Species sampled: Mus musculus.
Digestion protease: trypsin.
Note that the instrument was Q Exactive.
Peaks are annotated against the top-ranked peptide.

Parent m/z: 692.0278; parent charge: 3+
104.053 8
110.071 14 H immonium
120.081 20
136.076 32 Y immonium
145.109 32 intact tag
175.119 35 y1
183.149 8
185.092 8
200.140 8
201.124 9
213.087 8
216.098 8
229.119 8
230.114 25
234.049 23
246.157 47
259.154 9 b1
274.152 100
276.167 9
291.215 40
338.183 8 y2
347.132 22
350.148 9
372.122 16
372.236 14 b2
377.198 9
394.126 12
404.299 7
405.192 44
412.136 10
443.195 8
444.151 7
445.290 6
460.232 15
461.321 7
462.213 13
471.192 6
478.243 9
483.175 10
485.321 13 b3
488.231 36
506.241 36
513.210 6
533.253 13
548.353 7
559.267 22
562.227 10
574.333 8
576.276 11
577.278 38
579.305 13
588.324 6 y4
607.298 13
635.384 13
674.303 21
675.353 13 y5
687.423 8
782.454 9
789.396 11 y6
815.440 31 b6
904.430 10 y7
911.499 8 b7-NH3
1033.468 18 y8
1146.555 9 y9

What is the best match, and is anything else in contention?
(itraq4)-NILSQDLLEDNSHLYR (0.99)

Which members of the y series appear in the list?
y1, y2, y4, y5, y6, y7, y8 and y9.